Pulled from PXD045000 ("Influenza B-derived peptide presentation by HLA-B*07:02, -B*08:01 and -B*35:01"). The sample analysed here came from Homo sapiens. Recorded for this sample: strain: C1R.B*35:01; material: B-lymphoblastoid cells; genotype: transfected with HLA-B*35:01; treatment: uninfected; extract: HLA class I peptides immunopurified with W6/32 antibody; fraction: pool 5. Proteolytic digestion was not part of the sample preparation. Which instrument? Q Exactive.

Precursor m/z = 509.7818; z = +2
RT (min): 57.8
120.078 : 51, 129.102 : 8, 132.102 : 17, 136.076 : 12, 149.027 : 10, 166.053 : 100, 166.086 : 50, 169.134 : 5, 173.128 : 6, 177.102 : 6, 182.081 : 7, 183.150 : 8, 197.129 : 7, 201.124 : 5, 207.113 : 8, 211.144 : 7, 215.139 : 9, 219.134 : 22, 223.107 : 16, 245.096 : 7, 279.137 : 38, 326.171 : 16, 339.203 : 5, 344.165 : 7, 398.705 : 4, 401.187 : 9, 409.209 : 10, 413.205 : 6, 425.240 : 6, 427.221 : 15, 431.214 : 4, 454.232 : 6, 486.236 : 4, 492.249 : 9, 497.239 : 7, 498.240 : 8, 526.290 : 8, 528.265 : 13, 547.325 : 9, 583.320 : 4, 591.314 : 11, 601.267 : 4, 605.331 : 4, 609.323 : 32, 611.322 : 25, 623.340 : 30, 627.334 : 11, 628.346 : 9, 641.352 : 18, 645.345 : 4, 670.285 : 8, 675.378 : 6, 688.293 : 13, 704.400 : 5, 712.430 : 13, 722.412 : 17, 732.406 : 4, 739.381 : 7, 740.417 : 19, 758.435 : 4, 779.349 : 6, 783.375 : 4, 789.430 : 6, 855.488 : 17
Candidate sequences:
1. VPIDTTIIM[+15.9949] (0.99)
Elemental formula: C45H79N9O15S
Precursor error: +7.3 ppm
Bonds covered: 6 of 8
Organism: Homo sapiens
Interpreted peaks: 166.053 is y(1) | 279.137 is y(2) | 609.323 is b(6)-H2O | 740.417 is b(7) | 641.352 is internal PIDTTI | 722.412 is b(7)-H2O | 855.488 is y(8)-CH4SO | 326.171 is internal PID | 427.221 is internal PIDT | 528.265 is internal PIDTT | 627.334 is b(6) | 215.139 is y(2)-CH4SO | 526.290 is b(5) | 197.129 is b(2) | 425.240 is b(4) | 169.134 is a(2) | 758.435 is y(7)-CH4SO | 431.214 is internal IDTT | 645.345 is y(6)-CH4SO